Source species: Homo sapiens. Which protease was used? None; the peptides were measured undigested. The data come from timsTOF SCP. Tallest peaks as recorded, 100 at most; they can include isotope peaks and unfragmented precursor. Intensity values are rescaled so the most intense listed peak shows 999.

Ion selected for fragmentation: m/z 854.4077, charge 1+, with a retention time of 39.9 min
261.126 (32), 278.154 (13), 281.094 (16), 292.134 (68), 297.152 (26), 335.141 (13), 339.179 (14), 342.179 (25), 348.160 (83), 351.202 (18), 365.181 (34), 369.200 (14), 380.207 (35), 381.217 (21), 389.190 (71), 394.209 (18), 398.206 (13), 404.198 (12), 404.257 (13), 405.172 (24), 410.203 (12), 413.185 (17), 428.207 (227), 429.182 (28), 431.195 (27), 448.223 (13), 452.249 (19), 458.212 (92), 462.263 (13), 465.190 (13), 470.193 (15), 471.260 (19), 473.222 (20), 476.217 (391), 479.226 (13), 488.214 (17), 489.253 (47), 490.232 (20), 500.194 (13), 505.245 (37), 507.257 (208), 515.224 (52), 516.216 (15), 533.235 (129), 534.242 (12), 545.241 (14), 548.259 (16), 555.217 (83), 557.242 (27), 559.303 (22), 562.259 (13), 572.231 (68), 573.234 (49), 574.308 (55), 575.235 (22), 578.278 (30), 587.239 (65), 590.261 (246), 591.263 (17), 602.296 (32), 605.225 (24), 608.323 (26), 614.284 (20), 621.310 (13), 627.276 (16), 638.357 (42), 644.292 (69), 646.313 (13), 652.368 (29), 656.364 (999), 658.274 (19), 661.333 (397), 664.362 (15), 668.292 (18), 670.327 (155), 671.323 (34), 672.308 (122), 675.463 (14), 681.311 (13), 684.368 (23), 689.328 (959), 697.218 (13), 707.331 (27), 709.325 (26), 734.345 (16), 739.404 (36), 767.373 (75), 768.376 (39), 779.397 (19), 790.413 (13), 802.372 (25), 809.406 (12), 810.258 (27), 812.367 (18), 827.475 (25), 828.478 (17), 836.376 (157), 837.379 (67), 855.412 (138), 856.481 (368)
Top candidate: SPYQGGVF - 0.99
PTMs: none
Formula: C40H55N9O12
Mass error: +4.0 ppm
Intensity explained: 48%
Cleavages seen: 7 of 7
Neutral mass: 853.400 Da
Annotated peaks:
| m/z | ion |
|---|---|
| 689.328 | b7 |
| 661.333 | a7 |
| 476.217 | b4 |
| 590.261 | b6 |
| 507.257 | y5 |
| 670.327 | y6 |
| 533.235 | b5 |
| 672.308 | b7-NH3 |
| 458.212 | b4-H2O |
| 348.160 | b3 |
| 767.373 | y7 |
| 389.190 | int. PYQ |
| 292.134 | int. YQ |
| 515.224 | b5-H2O |
| 768.376 | y7+i |
| 505.245 | a5 |
| 671.323 | y6+i |
| 261.126 | int. PY |
| 602.296 | int. PYQGGV |
| 342.179 | int. QGGV |
| 490.232 | y5-NH3 |
| 591.263 | b6+i |
| 516.216 | b5-NH3 |
| 562.259 | a6 |
| 448.223 | a4 |
| 534.242 | b5+i |